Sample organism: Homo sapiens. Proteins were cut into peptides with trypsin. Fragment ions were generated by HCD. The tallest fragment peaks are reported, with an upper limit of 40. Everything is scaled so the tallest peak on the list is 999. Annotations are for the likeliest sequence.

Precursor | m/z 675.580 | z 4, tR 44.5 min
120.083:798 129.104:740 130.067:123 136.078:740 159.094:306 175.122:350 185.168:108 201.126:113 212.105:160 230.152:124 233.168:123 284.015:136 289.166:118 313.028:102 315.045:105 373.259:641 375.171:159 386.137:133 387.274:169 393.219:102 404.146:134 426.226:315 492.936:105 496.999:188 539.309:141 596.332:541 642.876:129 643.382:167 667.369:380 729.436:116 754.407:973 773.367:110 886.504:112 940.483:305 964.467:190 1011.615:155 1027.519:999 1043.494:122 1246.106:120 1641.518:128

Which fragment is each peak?
120.08: Imm-F | 136.08: Imm-Y | 159.09: Imm-W | 175.12: y1 | 201.13: IS internal | 212.11: PN internal | 230.15: b2 | 289.17: y2 | 375.17: YPN internal | 393.22: b3 | 404.15: SDNS internal | 426.23: y3 | 539.31: y4 | 596.33: y5 | 667.37: y6 | 754.41: y7 | 940.48: y8 | 964.47: b16-H2O++ | 1027.52: y9 | 1043.49: b8

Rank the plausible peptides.
TKYPNYEFISDNSISWSAGLHNR
Posterior probability: 99%

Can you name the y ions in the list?
y1, y2, y3, y4, y5, y6, y7, y8 and y9.

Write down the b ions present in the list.
b2, b3 and b8.